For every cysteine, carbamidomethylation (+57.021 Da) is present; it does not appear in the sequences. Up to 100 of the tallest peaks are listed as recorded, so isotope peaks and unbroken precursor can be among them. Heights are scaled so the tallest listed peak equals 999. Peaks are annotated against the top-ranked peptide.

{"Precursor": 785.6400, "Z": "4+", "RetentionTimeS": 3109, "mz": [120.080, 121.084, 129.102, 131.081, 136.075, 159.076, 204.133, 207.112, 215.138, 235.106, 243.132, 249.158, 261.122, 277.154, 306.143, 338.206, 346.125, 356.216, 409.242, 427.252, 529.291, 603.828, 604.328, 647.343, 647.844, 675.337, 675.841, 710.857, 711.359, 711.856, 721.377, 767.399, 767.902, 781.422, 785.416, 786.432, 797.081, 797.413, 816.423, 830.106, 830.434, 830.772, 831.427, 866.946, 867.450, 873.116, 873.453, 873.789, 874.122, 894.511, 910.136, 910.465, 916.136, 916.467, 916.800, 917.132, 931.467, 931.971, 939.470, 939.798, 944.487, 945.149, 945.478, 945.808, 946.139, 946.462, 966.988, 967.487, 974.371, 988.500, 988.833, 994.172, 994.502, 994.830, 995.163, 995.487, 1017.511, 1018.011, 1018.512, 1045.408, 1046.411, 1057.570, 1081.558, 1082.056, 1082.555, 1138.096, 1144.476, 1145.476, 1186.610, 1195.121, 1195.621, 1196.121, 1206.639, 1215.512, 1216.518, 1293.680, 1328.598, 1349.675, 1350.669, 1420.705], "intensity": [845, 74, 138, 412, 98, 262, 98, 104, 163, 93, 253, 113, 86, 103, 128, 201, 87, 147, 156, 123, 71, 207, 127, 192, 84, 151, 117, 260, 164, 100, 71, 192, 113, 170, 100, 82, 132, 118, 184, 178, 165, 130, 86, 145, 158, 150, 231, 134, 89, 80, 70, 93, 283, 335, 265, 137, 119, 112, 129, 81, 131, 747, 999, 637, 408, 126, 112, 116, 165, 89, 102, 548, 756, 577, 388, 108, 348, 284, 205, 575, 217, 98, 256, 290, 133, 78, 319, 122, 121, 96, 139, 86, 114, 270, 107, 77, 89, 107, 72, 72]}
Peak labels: 120.080 Imm-F; 121.084 Imm-F M+1; 129.102 y1-H2O; 131.081 a2; 136.075 Imm-Y; 159.076 b2; 306.143 b3; 346.125 internal SEE; 529.291 y9^2; 675.337 y11^2; 675.841 y11^2 M+1; 710.857 y12^2; 711.359 y12^2 M+1; 711.856 y12^2 M+2; 721.377 y19^3; 767.399 y13^2; 767.902 y13^2 M+1; 816.423 y7; 831.427 y14^2; 866.946 y15^2; 867.450 y15^2 M+1; 931.467 y16^2; 931.971 y16^2 M+1; 944.487 y8; 966.988 y17^2; 967.487 y17^2 M+1; 1017.511 y18^2; 1018.011 y18^2 M+1; 1018.512 y18^2 M+2; 1057.570 y9; 1081.558 y19^2; 1082.056 y19^2 M+1; 1082.555 y19^2 M+2; 1138.096 y20^2; 1186.610 y10; 1349.675 y11; 1350.669 y11 M+1; 1420.705 y12
Best hit: SAFSEEVN(deam)IKTAEAQLAYELQGAREQQK
How sure: 55%
Alternatives: SAFSEEVNIKTAEAQLAYELQGAREQQK via the M+1 peak [45%]
A deamidated peptide is hard to tell from a heavier isotope of the unmodified one.

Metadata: Sampled organism(s): Homo sapiens. Digestion was done with trypsin. Ions fragmented via HCD.